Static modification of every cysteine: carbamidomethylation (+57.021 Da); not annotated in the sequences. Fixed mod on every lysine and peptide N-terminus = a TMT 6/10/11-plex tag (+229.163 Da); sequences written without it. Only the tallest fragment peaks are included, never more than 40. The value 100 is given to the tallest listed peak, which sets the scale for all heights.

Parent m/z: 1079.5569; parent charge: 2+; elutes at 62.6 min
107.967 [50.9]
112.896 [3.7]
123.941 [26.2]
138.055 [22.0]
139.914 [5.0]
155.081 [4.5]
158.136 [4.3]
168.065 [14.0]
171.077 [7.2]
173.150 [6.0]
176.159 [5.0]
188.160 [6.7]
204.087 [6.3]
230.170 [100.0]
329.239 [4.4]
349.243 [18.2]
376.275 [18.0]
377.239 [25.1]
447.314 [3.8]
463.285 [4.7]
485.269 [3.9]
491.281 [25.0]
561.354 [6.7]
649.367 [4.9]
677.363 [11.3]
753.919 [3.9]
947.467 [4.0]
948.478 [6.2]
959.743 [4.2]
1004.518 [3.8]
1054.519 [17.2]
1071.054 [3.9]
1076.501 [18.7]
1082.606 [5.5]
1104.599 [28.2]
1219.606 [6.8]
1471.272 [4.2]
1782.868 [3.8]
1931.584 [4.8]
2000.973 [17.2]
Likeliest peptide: FNWYVDGVEVHNAK and a sodium ion in place of a proton (+21.982 Da), position not fixed by the fragments
Assignment confidence: 0.90
Alternatives: none
Fragment assignments:
107.967 [50.9] (unassigned)
112.896 [3.7] (unassigned)
123.941 [26.2] (unassigned)
138.055 [22.0] (unassigned)
139.914 [5.0] (unassigned)
155.081 [4.5] (unassigned)
158.136 [4.3] (unassigned)
168.065 [14.0] (unassigned)
171.077 [7.2] (unassigned)
173.150 [6.0] (unassigned)
176.159 [5.0] (unassigned)
188.160 [6.7] (unassigned)
204.087 [6.3] (unassigned)
230.170 [100.0] (intact tag)
329.239 [4.4] (unassigned)
349.243 [18.2] (a1)
376.275 [18.0] (y1)
377.239 [25.1] (b1)
447.314 [3.8] (y2)
463.285 [4.7] (a2)
485.269 [3.9] (unassigned)
491.281 [25.0] (b2)
561.354 [6.7] (y3)
649.367 [4.9] (a3)
677.363 [11.3] (b3)
753.919 [3.9] (unassigned)
947.467 [4.0] (unassigned)
948.478 [6.2] (unassigned)
959.743 [4.2] (unassigned)
1004.518 [3.8] (unassigned)
1054.519 [17.2] (b6)
1071.054 [3.9] (p-NH3++)
1076.501 [18.7] (unassigned)
1082.606 [5.5] (unassigned)
1104.599 [28.2] (y8)
1219.606 [6.8] (unassigned)
1471.272 [4.2] (unassigned)
1782.868 [3.8] (unassigned)
1931.584 [4.8] (unassigned)
2000.973 [17.2] (unassigned)

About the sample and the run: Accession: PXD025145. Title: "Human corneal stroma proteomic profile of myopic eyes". Taxon: Homo sapiens. Recorded for this sample: run type: fraction series; material: corneal stroma tissue (surgical lenticule); clinical group: myopia; tmt channels: low myopia (3 pools) and high myopia (3 pools); fraction: fraction 11. Enzyme: trypsin. MS2 spectra: HCD, acquired on Q Exactive.